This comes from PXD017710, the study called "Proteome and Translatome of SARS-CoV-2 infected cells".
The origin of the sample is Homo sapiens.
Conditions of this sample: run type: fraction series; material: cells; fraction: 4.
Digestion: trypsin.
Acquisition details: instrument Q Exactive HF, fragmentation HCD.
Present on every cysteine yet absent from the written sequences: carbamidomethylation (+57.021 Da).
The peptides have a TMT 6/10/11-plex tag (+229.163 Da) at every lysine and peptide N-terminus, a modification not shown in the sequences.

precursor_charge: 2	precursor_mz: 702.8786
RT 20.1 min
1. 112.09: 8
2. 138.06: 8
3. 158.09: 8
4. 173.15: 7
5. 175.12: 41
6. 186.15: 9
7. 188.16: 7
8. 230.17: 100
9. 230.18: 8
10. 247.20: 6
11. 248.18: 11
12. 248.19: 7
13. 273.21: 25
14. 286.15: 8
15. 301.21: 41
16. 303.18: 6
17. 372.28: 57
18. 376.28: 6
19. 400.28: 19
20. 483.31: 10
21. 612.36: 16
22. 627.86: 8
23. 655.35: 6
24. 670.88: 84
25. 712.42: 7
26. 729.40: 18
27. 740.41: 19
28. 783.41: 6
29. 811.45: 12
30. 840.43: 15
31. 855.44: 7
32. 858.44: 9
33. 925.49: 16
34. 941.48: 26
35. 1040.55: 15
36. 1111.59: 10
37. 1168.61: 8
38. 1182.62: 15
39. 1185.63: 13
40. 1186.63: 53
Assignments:
ion	m/z
y1+	175.12
y2+	303.18
y6+	729.40
y7+	858.44
b1+	301.21
b2+	400.28
y1-NH3+	158.09
y2-NH3+	286.15
y7-H2O+	840.43
y8-CH4SO+	941.48
y9-CH4SO+	1040.55
b3-CH4SO+	483.31
b4-CH4SO+	612.36
b5-CH4SO+	740.41
b6-CH4SO+	811.45
b7-CH4SO+	925.49
a1+	273.21
a2+	372.28
parent-CH4SO++	670.88
imm R-NH3	112.09
intact tag	230.17
Top candidate: AVM[+15.9949]EQANLQR
Assignment confidence: secure
Lower-ranked matches: none
Theoretical neutral mass: 1403.7394 Da | Error: +2.3 ppm | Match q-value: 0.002 | Source protein: Heat shock 70 kDa protein 4L (HSPA4L, O95757) | Precursor neutral mass: 1403.743 Da | Order not shown by the fragments: Q5-L8